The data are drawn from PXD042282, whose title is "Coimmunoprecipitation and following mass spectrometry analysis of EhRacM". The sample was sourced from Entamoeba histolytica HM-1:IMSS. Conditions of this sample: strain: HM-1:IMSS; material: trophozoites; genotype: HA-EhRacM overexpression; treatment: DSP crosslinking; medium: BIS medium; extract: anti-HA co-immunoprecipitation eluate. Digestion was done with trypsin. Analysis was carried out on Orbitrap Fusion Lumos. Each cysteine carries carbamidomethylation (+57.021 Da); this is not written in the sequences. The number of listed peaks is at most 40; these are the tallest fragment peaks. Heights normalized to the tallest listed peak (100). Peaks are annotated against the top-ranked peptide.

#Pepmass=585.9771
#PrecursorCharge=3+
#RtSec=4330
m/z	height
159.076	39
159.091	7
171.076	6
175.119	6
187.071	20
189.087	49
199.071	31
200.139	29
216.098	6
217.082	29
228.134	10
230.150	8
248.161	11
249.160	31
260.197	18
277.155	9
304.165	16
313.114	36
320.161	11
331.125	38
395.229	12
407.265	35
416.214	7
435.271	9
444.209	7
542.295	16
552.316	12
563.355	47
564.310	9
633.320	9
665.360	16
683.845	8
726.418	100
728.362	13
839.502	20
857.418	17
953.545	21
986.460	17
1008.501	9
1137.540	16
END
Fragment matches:
175.119,y1 +R
435.271,y3 +IF
564.310,y4 +E
665.360,y5 +T
1008.501,y8 +DDL
1137.540,y9 +E
633.320,y10 2+ +K
683.845,y11 2+ +T
277.155,b2 +YL
249.160,a2
Proposed sequence: YLITKEDDLTEIFR
Confidence: 0.99
Could also be: none in contention
Mods: none
Theoretical neutral mass: 1754.9091 Da
Error: +0.2 ppm
Backbone bonds with an ion: 9 of 13
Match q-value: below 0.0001
From protein: 4-alpha-glucanotransferase (EHI_148560, C4LT26)
Position in protein: 53-66
Observed mass: 1754.909 Da
Looks chimeric with: DTNIYGVFLK (2+), giving b2 217.082, y2 260.197, b3 331.125, y3 407.265, b4 444.209, y5 563.355, y6 726.418, y7 839.502, y8 953.545